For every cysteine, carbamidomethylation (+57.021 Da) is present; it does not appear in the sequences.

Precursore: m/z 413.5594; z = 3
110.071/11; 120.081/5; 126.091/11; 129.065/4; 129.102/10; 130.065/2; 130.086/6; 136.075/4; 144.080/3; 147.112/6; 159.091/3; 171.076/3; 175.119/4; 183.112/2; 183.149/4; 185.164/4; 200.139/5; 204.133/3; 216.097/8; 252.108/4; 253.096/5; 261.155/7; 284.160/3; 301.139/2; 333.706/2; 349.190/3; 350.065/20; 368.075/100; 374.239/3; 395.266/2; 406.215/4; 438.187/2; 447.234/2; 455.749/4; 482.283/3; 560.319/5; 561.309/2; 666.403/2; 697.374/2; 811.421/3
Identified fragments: y1 +K 147.112, y2 +G 204.133, y3 +G 261.155, y4 +I 374.239, y5 +W 560.319, y6 +H 697.374, y6++ 349.190, y7 +N 811.421, y7++ 406.215, y8++ +V 455.749, b2 +TN 216.097, y1-H2O 129.102, y1-NH3 130.086, y8-NH3++ 447.234, int. NHW 438.187, immonium H 110.071, immonium W 159.091
Leading candidate: TNIVNHWIGGK
Estimated confidence: very strong, 99%
Calculated monoisotopic mass: 1237.6568 Da | Matched intensity: 30% | Species: Streptomyces coelicolor | Stretches of unproven order: T1-N2

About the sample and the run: Sample from Streptomyces coelicolor. Peptides were generated by digestion with trypsin. The peptide ions were fragmented by HCD; the mass spectrometer was Q Exactive HF-X.